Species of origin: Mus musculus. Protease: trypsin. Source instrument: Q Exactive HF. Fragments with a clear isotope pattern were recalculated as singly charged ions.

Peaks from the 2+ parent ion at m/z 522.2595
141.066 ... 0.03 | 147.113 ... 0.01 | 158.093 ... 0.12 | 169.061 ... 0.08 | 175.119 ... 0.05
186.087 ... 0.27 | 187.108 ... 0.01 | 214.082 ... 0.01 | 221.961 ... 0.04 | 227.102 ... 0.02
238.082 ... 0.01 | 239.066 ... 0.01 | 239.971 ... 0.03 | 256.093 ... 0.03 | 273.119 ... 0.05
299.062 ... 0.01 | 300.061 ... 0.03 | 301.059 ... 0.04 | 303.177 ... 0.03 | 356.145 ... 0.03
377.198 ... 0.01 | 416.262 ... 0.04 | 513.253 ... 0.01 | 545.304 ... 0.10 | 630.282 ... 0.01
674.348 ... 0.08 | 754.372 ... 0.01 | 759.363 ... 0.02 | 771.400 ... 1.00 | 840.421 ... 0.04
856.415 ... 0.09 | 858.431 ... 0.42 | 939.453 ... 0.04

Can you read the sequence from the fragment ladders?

Converting the precursor at m/z 522.2595 (2+) to neutral mass gives 1042.504 Da.

y series, read from the C-terminus, beginning at water plus a proton (19.018):
y1 175.119: +156.101 = R
y2 303.177: +128.058 = Q
y3 416.262: +113.085 = L/I
y4 545.304: +129.042 = E
y5 674.348: +129.044 = E
y6 771.400: +97.052 = P
y7 858.431: +87.031 = S
Last y ion to MH+: 185.08 = a gap (could be A + N, or G + Q, in either order)

b series, read from the N-terminus, starting from a proton (1.007):
b2 186.087: +185.080 = a gap (could be A + N, or G + Q, in either order)
b3 273.119: +87.032 = S

The steps fix [gap 185.080]SPEELQR, where a mass stands for residues that they leave open. I and L are not distinguished.

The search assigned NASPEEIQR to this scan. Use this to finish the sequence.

NA weighs 185.080, for the gap of 185.080.
Whole peptide: calculated 1042.504 Da, measured 1042.504.

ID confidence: very high
Ion assignments: 175.12 is y1; 303.18 is y2; 416.26 is y3; 545.30 is y4; 674.35 is y5; 771.40 is y6; 858.43 is y7; 186.09 is b2; 273.12 is b3; 754.37 is y6-NH3; 377.20 is y6-H2O 2+; 840.42 is y7-H2O; 169.06 is b2-NH3; 256.09 is b3-NH3; 158.09 is a2; 513.25 is parent-H2O 2+; 227.10 is int(PE); 356.15 is int(PEE)